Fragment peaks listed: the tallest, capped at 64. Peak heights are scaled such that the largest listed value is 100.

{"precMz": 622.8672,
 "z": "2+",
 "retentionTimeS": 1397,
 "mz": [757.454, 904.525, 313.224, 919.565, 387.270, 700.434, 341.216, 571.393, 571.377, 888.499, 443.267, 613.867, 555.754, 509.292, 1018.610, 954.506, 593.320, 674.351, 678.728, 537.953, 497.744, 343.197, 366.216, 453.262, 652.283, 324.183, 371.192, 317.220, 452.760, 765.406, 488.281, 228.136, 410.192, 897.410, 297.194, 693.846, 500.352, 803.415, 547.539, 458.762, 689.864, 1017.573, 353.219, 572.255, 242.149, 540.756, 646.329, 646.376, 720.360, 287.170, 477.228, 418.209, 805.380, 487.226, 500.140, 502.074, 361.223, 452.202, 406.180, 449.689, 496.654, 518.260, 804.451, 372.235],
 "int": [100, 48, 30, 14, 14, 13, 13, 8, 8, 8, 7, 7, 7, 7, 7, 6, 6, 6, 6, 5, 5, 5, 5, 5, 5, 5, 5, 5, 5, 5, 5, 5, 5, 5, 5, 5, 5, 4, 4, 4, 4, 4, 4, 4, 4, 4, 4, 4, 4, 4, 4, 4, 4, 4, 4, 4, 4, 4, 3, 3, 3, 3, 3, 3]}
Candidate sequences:
1. VGALFGEALVLR [secure]
Modifications: none
Molecular formula: C58H97N15O15
Matched intensity: 54%
Bond coverage: 7 of 11
Protein match: Threonine aldolase (Amuc_1162, B2URA2)
Position in protein: 207-218
Species: Akkermansia muciniphila
Identified fragments:
mz,ion
228.136,b3
242.149,internal GAL
313.224,a4
341.216,b4
371.192,internal GEAL
387.270,y3
452.760,y8 2+
453.262,y8 2+ 13C
488.281,b5
500.352,y4
571.393,y5
613.867,p-H2O 2+
674.351,b7
700.434,y6
757.454,y7
904.525,y8

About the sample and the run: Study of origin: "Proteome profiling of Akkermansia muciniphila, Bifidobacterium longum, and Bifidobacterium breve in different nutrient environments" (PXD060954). In terms of species, the sample is from Akkermansia muciniphila ATCC BAA-835. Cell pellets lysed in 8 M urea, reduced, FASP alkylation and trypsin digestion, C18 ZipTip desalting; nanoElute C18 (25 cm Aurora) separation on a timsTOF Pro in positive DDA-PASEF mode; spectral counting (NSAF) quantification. Sample conditions: strain: ATCC BAA-835; treatment: monoculture; medium: BHI base medium; material: cell pellet; time: 24 h. The proteins had been digested by trypsin. These spectra were measured on timsTOF Pro.